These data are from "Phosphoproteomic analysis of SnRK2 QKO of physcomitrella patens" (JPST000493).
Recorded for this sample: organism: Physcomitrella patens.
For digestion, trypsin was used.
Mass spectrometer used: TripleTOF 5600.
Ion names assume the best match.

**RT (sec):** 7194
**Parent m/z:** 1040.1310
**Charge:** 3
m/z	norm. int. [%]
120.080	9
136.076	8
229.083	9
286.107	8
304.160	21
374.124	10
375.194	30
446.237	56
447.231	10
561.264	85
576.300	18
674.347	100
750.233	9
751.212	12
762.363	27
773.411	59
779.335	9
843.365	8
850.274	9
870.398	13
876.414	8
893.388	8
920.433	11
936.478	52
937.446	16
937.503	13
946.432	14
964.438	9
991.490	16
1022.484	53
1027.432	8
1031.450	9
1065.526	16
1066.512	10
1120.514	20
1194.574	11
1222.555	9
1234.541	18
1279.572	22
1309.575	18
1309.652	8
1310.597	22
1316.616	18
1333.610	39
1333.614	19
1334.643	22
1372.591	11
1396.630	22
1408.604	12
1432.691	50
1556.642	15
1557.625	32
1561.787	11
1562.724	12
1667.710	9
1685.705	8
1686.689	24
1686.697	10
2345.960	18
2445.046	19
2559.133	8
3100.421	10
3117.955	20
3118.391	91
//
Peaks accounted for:
mz,ion
304.160,y2
375.194,y3
446.237,y4
561.264,y5
674.347,y6
773.411,y7
936.478,y8
1065.526,y9
1194.574,y10
1309.575,y11
1396.630,y12
1556.642,y13
1685.705,y14
843.365,y14^2
576.300,b5
762.363,b7
920.433,b9
991.490,b10
1120.514,b11
1234.541,b12
1333.614,b13
1432.691,b14
1667.710,y14-H2O
1316.616,b13-NH3
120.080,Imm-F
136.076,Imm-Y
1686.697,y14 13C
ID: VTFLDGETGAENVVEC(+57.02)SDEEYVLDAAER at M+1
Conf.: more likely than not
Neutral mass: 3117.371 Da (M+1 peak)